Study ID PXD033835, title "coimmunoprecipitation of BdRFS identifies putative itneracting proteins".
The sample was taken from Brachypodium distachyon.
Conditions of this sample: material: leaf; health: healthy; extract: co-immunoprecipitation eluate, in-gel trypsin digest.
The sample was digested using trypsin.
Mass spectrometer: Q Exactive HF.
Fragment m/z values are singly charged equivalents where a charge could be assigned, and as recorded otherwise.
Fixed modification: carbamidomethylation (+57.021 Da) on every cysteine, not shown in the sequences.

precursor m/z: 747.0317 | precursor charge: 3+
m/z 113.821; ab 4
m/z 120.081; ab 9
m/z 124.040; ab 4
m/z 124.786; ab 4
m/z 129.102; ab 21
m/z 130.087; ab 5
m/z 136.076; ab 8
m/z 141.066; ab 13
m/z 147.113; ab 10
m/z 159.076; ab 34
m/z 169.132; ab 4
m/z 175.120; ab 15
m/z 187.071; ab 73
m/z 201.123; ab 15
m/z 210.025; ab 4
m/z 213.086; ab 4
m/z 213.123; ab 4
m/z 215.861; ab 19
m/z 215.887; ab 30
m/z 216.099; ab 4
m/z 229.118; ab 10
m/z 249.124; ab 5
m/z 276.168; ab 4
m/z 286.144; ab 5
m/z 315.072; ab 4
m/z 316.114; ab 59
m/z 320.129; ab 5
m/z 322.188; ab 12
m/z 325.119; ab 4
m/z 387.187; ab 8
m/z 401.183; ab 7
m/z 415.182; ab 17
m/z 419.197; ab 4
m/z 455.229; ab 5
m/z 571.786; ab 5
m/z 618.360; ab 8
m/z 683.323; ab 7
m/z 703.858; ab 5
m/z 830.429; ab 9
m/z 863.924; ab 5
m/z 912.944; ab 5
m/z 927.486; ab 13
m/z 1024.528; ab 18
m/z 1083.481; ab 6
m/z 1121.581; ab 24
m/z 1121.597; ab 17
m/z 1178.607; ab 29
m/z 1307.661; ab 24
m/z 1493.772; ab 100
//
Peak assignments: 147.113 -> y1; 618.360 -> y5; 830.429 -> y7; 927.486 -> y8; 1024.528 -> y9; 1121.597 -> y10; 1178.607 -> y11; 1307.661 -> y12; 703.858 -> y13(2+); 912.944 -> y17(2+); 187.071 -> b2; 316.114 -> b3; 415.182 -> b4; 129.102 -> y1-H2O; 130.087 -> y1-NH3; 159.076 -> a2; 387.187 -> a4; 201.123 -> int TV; 213.086 -> int PD; 229.118 -> int EV; 320.129 -> int SMT; 419.197 -> int VSMT
ID: GEEVVSMTVEGPPPPDESRVK (99%)
Formula: C95H155N25O35S | Monoisotopic mass: 2238.0838 Da | Intensity explained: 56% | Bonds covered: 12 of 20 | Protein match: Small nuclear ribonucleoprotein-associated protein (LOC106865937, A0A0Q3S6F6) | Residues: 76-96 | Protein's organism: Brachypodium distachyon | Residues the ladder does not order: G1-E2, V5-T8, P15-D16, E17-V20